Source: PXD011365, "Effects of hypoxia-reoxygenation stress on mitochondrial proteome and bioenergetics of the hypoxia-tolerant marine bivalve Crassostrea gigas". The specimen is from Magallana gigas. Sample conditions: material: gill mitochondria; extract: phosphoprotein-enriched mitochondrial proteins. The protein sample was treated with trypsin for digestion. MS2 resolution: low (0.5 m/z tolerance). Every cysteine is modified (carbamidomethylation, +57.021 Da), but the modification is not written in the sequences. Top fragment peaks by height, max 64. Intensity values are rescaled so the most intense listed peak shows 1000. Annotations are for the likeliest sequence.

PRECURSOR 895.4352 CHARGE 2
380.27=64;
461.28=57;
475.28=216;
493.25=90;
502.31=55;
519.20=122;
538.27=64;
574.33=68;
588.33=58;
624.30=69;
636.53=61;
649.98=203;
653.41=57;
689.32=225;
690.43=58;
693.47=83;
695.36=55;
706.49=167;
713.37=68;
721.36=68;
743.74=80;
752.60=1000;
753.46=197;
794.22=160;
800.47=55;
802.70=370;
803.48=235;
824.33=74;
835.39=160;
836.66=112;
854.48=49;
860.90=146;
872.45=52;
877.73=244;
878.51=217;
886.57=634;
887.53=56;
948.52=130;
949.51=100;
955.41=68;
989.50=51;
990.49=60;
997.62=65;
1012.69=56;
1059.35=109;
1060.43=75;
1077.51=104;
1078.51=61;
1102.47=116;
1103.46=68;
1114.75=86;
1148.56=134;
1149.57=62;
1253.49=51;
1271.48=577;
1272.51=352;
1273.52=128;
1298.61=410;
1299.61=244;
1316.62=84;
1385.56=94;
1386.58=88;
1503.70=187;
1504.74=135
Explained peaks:
752.60	y13++
886.57	p-H2O++
802.70	y14++
1503.70	y13+
835.39	y7+
1504.74	y13+ iso1
1148.56	y10+
948.52	y8+
1077.51	y9+
949.51	y8+ iso1
824.33	b8-H2O+
624.30	b6-H2O+
713.37	b7+
574.33	y5+
955.41	b9+
721.36	y6+
1149.57	y10+ iso1
1078.51	y9+ iso1
461.28	y4+
695.36	b7-H2O+
Shortlist:
- GQTPEEAELNFLENAK: confident
Mods: none
Intensity explained: 38%
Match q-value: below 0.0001
Residues whose order the peaks leave open: G1-Q2, P4-E6, E13-K16